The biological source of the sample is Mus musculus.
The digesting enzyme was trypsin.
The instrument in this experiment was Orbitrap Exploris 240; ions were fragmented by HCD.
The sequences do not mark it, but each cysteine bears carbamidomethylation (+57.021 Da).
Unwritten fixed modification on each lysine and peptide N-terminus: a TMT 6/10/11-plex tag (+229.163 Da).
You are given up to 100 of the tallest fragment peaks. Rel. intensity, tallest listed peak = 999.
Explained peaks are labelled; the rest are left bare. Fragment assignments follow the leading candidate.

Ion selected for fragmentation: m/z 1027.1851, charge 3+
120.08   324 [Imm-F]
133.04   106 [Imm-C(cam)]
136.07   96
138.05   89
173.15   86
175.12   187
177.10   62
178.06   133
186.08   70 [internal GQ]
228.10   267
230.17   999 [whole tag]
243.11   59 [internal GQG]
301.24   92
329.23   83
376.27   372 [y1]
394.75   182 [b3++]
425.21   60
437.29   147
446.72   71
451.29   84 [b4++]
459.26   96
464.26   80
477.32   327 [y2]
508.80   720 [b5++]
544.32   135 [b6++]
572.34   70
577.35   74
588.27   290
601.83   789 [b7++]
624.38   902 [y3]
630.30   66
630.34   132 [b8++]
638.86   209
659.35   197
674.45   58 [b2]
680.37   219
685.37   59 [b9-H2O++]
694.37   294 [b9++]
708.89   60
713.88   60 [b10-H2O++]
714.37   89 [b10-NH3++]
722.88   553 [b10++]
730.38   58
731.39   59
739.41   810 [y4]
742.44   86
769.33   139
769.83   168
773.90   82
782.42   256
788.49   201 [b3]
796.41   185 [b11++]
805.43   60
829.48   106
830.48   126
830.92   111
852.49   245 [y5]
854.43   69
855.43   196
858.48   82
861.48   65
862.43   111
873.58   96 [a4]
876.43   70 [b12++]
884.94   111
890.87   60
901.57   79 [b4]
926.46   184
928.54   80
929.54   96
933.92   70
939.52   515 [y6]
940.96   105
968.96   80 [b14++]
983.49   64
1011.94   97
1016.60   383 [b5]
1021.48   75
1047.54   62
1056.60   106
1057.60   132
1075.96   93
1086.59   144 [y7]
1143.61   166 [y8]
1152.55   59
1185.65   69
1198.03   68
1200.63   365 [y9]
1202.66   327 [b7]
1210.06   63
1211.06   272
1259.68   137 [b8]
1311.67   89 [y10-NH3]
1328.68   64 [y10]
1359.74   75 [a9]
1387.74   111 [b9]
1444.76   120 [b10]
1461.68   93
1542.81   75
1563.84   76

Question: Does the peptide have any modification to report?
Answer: No, there is none to report.

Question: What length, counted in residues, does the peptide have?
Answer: 22 amino acid residues.

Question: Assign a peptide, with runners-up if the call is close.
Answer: SKNIDADGQGFCQGGFSIDFTK
Est. probability: 99%

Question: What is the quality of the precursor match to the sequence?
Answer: Calc. m/z 1027.1969, error -11.5 ppm.

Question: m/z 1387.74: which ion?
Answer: m/z 1387.74 is due to b9, that is, the first 9 residues (SKNIDADGQ), charge 1+.